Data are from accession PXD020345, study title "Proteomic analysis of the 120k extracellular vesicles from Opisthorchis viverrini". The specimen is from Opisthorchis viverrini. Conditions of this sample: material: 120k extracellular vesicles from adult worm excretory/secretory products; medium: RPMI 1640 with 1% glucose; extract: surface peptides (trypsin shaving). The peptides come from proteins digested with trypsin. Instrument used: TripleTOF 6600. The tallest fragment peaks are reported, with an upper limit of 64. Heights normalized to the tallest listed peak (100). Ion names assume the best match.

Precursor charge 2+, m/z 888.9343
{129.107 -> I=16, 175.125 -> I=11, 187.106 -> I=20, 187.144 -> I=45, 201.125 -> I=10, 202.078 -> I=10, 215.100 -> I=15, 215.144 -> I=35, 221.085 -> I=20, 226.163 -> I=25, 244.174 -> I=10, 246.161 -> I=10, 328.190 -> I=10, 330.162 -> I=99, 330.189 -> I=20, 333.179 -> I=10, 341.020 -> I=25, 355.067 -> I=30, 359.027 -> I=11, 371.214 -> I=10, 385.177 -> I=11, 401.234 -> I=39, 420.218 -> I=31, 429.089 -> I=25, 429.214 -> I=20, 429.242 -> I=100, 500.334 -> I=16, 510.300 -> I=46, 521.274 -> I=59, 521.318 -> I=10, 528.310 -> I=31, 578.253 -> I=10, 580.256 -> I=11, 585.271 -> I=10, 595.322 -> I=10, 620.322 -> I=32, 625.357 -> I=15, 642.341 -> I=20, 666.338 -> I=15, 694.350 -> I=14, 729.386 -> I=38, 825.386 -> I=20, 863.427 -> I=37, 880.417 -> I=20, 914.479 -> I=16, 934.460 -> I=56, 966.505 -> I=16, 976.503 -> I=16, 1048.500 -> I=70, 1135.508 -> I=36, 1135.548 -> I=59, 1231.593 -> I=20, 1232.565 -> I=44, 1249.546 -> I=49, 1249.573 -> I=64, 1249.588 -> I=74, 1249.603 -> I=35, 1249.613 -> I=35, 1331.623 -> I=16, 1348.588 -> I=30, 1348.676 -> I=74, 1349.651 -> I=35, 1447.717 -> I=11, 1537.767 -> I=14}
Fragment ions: 246.161 -> y2 +AR | 420.218 -> y4 +SS | 521.274 -> y5 +T | 863.427 -> y8 +NEV | 934.460 -> y9 +A | 1048.500 -> y10 +N | 1135.548 -> y11 +S | 1249.573 -> y12 +N | 1447.717 -> y14 +VV | 330.162 -> b3 +TID | 429.242 -> b4 +V | 528.310 -> b5 +V | 642.341 -> b6 +N | 729.386 -> b7 +S | 1232.565 -> y12-NH3 | 1331.623 -> y13-NH3 | 510.300 -> b5-H2O | 187.144 -> a2 | 880.417 -> precursor-NH3^2+ | 201.125 -> int. VT | 328.190 -> int. IDV
Peptide candidates: {"TIDVVNSNANEVTSSAR": "99%"}
Elemental formula: C71H121N23O30
Theoretical neutral mass: 1775.8650 Da
Bond coverage: 10 of 16
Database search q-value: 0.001
Species: Opisthorchis viverrini
Observed mass: 1775.854 Da